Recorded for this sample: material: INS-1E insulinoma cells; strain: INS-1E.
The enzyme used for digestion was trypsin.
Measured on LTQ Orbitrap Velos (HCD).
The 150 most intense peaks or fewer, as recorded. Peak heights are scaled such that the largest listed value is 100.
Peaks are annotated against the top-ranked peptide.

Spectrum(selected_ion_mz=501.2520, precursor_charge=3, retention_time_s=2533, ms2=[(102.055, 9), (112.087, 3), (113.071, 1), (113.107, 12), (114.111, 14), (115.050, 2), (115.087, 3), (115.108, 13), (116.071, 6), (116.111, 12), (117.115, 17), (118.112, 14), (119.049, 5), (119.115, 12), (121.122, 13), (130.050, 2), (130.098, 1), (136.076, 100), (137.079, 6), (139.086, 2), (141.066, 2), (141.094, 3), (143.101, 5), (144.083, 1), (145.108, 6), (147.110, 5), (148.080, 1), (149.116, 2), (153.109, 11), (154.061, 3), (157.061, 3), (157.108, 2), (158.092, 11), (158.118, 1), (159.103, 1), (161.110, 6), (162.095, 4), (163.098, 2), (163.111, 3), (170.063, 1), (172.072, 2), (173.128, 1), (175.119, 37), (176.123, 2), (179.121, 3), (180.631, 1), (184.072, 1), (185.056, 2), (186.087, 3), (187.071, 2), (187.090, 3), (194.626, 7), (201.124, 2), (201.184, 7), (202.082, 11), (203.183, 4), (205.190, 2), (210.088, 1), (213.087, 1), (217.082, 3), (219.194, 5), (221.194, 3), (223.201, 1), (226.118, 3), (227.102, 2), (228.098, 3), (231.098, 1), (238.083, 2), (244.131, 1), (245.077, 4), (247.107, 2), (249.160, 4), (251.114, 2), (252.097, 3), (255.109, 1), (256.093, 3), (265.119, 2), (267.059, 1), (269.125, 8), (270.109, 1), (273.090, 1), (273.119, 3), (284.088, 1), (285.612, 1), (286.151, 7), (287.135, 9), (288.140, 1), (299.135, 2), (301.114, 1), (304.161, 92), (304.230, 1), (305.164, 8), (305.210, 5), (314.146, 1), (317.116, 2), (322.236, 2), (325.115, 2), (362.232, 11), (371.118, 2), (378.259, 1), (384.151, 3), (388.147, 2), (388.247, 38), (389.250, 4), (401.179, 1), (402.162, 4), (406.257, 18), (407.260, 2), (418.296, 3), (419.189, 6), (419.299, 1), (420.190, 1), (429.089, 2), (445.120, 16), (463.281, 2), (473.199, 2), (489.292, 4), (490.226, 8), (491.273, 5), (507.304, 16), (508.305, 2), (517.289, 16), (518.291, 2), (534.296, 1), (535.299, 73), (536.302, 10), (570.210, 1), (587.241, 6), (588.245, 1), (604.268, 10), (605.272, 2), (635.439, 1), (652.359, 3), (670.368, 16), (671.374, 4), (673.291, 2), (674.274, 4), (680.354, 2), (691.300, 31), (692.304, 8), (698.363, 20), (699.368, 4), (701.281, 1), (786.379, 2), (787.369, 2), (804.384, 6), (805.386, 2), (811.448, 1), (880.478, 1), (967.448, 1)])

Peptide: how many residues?
10 residues.

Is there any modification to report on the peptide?
Yes, it is modified: an iTRAQ 8-plex tag on the N-terminus.

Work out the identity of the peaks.
175.119,y1 +R
304.161,y2 +E
419.189,y3 +D
490.226,y4 +A
604.268,y5 +N
691.300,y6 +S
804.384,y7 +L
967.448,y8 +Y
406.257,b1 +(itraq8)-T
535.299,b2 +E
698.363,b3 +Y
811.448,b4 +L
157.108,y1-H2O
158.092,y1-NH3
286.151,y2-H2O
287.135,y2-NH3
401.179,y3-H2O
402.162,y3-NH3
473.199,y4-NH3
587.241,y5-NH3
673.291,y6-H2O
674.274,y6-NH3
786.379,y7-H2O
517.289,b2-H2O
680.354,b3-H2O
880.478,b5-H2O
507.304,a2
670.368,a3
173.128,internal LS-CO
184.072,internal SN-H2O
186.087,internal NA
187.071,internal AD
201.124,internal LS
202.082,internal SN
217.082,internal DE-CO
245.077,internal DE
255.109,internal SNA-H2O
273.119,internal SNA
301.114,internal NAD
388.147,internal SNAD
102.055,Imm-E
112.087,Imm-R-NH3
136.076,Imm-Y
305.210,intact tag
113.107,tag reporter
114.111,tag reporter
115.108,tag reporter
116.111,tag reporter
117.115,tag reporter
118.112,tag reporter
119.115,tag reporter
121.122,tag reporter
137.079,Imm-Y iso1
176.123,y1 iso1
288.140,y2-NH3 iso1
305.164,y2 iso1
407.260,b1 iso1
420.190,y3 iso1
508.305,a2 iso1
518.291,b2-H2O iso1
536.302,b2 iso1
588.245,y5-NH3 iso1
605.272,y5 iso1
671.374,a3 iso1
692.304,y6 iso1
699.368,b3 iso1
805.386,y7 iso1

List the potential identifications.
  (itraq8)-TEYLSNADER (99%)

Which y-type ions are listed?
y1, y2, y3, y4, y5, y6, y7 and y8.

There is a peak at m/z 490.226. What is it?
Ion y4 is the peak at m/z 490.226: the last 4 residues (ADER), charge 1+.

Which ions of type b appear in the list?
b1, b2, b3 and b4.